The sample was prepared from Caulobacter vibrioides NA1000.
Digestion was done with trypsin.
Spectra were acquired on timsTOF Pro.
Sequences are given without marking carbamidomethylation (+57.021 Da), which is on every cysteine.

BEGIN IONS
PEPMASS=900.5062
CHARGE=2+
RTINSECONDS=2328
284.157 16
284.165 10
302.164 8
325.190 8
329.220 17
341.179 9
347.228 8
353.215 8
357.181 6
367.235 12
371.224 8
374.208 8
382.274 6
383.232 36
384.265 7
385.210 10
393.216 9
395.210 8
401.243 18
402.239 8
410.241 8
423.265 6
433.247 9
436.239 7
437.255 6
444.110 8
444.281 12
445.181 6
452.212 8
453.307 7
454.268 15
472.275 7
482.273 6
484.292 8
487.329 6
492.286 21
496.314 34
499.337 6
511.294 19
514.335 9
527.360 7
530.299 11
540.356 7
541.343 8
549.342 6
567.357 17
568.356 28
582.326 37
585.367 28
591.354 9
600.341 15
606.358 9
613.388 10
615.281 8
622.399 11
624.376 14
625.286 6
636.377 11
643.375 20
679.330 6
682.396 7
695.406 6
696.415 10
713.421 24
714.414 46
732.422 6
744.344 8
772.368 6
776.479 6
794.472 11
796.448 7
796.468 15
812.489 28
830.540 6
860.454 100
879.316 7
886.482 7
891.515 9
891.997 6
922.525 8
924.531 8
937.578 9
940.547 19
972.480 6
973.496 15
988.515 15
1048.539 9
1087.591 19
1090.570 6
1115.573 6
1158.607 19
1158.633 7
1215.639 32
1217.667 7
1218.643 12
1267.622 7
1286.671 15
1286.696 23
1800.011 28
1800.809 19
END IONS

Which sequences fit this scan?
1) LTSVLAGAVQPGDVVM(ox)VK (99%)

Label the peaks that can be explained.
284.157	b3-18
325.190	internal VQP
329.220	y3-64
383.232	b4-18
393.216	y3
401.243	b4
492.286	y4
496.314	b5-18
527.360	y5-64
567.357	b6-18
585.367	b6
591.354	y5
615.281	internal PGDVVM(ox)
624.376	b7-18
695.406	b8-18
713.421	b8
794.472	b9-18
812.489	b9
860.454	y8
891.997	p-17^2
922.525	b10-18
940.547	b10
988.515	y9
1087.591	y10
1158.607	y11
1215.639	y12
1286.671	y13

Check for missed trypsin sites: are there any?
None.

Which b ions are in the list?
b4, b6, b8, b9 and b10.

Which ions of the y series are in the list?
y3, y4, y5, y8, y9, y10, y11, y12 and y13.

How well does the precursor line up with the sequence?
Against the calculated m/z of 900.5004, the error is +6.4 ppm.